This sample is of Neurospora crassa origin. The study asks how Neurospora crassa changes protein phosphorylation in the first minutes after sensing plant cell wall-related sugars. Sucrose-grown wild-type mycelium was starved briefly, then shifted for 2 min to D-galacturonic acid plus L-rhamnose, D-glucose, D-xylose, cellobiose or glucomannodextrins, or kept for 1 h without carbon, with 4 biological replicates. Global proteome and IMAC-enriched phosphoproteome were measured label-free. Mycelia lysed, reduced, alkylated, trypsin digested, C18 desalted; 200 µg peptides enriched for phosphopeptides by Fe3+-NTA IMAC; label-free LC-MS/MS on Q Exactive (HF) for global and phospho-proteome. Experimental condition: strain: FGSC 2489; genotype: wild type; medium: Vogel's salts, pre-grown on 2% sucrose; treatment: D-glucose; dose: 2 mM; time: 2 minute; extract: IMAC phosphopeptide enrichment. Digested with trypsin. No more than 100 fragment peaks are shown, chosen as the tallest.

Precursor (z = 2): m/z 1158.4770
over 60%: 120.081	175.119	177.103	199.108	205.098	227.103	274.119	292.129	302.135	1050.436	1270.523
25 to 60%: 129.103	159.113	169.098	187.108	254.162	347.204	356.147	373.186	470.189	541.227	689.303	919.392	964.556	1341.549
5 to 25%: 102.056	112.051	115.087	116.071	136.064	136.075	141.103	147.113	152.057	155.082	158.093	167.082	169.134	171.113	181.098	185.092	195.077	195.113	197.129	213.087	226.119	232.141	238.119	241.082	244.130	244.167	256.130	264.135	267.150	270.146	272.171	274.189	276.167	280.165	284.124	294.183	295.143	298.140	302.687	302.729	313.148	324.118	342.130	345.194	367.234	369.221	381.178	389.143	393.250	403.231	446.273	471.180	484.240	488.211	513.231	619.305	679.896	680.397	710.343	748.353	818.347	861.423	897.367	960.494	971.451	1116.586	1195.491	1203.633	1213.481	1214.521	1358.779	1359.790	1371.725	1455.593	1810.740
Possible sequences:
1) GFSVDPEENAGYMTEY[+79.9663]VATR 0.99
Modifications: phosphorylation on Y16
Elemental formula: C97H143N24O38PS
Precursor error: -2.5 ppm
Cleavages seen: 14 of 19
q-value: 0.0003
Protein: Mitogen-activated protein kinase (mak-1, Q7RVR1)
Residues: 173-192
Taxon: Neurospora crassa
Observed mass: 2314.939 Da
Peak identities: int. PE (227.103), y1 (175.119), b3-H2O (274.119), imm(F) (120.081), b3 (292.129), y10 (1270.523), a2 (177.103), b2 (205.098), y8 (1050.436), int. PE-CO (199.108), int. SVD (302.135), y7 (919.392), int. PEE (356.147), int. SV-CO (159.113), y3 (347.204), int. SV (187.108), y5 (689.303), int. SV-H2O (169.098), y11 (1341.549), b4-H2O (373.186), int. PEENA (541.227), int. PEEN (470.189), int. DPE (342.130), y2 (276.167), y4 (446.273), y6 (818.347), int. DP (213.087), imm(Y) (136.075), int. DP-CO (185.092), b5-H2O (488.211), y12 (1455.593), imm(E) (102.056), int. SVD-H2O (284.124), y15 (1810.740), y1-NH3 (158.093), y15-NH3^2 (897.367), a3 (264.135), y9-H2O (1195.491), int. DPE-H2O (324.118), int. VA (171.113)